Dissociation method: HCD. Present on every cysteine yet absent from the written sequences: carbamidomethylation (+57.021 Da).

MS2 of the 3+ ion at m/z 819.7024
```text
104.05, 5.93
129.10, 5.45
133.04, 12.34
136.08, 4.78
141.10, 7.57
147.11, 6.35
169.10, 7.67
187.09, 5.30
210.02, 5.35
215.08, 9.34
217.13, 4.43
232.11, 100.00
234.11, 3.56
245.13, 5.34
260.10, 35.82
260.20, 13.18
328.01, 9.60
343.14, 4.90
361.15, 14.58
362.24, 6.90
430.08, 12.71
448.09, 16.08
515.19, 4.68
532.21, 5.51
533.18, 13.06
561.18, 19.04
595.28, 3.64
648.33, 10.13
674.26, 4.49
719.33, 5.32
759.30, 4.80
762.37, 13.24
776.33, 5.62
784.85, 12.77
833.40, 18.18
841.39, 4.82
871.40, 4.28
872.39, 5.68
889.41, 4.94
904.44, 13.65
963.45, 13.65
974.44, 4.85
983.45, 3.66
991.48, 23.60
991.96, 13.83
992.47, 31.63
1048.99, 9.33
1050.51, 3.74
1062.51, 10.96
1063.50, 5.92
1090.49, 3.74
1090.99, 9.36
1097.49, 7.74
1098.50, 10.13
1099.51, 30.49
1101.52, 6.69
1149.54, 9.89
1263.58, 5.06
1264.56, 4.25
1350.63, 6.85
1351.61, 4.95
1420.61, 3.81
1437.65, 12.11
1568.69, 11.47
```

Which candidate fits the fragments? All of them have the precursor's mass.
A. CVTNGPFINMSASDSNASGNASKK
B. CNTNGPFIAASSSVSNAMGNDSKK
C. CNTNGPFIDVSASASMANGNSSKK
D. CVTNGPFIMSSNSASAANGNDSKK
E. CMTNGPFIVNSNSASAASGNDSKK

CVTNGPFIMSSNSASAANGNDSKK, labeled D. The counts of b and y ions that match are 14 for A, 3 for B, 2 for C, 25 for D and 5 for E.

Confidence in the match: 0.90
Ions assigned: 104.05 -> imm M, 129.10 -> y1-H2O, 133.04 -> a1, 147.11 -> y1, 217.13 -> int(PF-CO), 232.11 -> a2, 245.13 -> int(PF), 260.10 -> b2, 343.14 -> b3-H2O, 361.15 -> b3, 362.24 -> y3, 515.19 -> b5-NH3, 532.21 -> b5, 648.33 -> y6, 719.33 -> y15++, 759.30 -> b7-NH3, 762.37 -> y7, 776.33 -> b7, 784.85 -> y16++, 833.40 -> y8, 841.39 -> y17++, 871.40 -> b8-H2O, 872.39 -> b8-NH3, 889.41 -> b8, 904.44 -> y9, 963.45 -> y19++, 974.44 -> y10-NH3, 983.45 -> y20-NH3++, 991.48 -> y10, 991.96 -> y20++, 992.47 -> y20++ isotope, 1048.99 -> y21++, 1062.51 -> y11, 1090.49 -> y22-H2O++, 1090.99 -> y22-NH3++, 1099.51 -> y22++, 1149.54 -> y12, 1263.58 -> y13, 1350.63 -> y14, 1420.61 -> y15-NH3, 1437.65 -> y15, 1568.69 -> y16